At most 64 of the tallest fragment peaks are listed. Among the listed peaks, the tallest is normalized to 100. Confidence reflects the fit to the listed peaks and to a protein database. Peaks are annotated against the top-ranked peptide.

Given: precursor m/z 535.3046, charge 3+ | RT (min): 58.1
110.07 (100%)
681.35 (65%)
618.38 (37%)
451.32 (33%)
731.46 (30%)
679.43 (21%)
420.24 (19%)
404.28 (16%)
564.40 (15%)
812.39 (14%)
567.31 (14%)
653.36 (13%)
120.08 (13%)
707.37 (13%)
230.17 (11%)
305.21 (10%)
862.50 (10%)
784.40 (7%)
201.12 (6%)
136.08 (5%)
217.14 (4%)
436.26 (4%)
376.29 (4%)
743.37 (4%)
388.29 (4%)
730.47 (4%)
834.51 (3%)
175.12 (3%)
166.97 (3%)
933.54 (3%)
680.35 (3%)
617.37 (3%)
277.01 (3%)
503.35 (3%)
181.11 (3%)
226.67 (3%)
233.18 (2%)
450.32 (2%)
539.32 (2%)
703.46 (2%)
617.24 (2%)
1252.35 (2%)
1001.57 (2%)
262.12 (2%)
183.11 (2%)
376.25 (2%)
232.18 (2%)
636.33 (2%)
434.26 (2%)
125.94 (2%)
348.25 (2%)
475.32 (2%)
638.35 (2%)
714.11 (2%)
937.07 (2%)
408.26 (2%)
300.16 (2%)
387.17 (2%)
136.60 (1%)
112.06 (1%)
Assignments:
120.08	F immonium
305.21	intact tag
420.24	b1
451.32	y1
539.32	a2
564.40	y2
567.31	b2
653.36	a3
679.43	y3
681.35	b3
784.40	a4
812.39	b4
Assignment: [+304.2071]-DFNMIDLK[+304.2071]
Confidence in the match: very high
Calculated mass: 1602.8937 Da
Mass error: -1.1 ppm
Matched intensity: 41%
Observed mass: 1602.892 Da

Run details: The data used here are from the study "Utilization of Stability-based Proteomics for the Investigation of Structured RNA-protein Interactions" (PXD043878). The sample is from Homo sapiens. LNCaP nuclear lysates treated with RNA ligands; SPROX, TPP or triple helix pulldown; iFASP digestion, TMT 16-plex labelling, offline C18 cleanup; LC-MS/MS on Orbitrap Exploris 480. Experimental condition: strain: LNCaP; material: nuclear lysate. The proteins were cleaved with trypsin. Fragmentation by HCD; spectra measured on Orbitrap Exploris 480.